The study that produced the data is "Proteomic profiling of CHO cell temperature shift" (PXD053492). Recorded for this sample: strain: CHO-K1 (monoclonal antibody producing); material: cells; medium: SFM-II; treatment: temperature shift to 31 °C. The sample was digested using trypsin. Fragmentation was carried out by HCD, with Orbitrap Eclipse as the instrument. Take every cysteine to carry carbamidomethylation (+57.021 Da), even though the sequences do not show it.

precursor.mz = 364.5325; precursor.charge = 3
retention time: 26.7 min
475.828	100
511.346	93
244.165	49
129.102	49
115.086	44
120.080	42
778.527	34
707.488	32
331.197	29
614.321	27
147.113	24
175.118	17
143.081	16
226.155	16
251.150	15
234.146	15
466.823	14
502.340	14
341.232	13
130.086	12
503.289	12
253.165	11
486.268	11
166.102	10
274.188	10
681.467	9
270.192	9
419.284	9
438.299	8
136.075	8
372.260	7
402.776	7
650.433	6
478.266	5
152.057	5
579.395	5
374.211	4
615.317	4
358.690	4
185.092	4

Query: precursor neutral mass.
Neutral mass: 1090.576 Da; formula: (m/z − 1.00728) × 3.

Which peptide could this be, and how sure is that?
LRSEQFPSK
Match confidence: high, 99%

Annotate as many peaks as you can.
immonium F = 120.080; y1-H2O+ = 129.102; y1-NH3+ = 130.086; y1+ = 147.113; y3++ = 166.102; y2+ = 234.146; b2-NH3+ = 253.165; b2+ = 270.192; y3+ = 331.197; y4+ = 478.266; b4+ = 486.268; b5+ = 614.321

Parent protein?
Programmed cell death protein 2 (I79_012437, G3HNU2), residues 385 to 393; it is shared, with other genes numbering 1.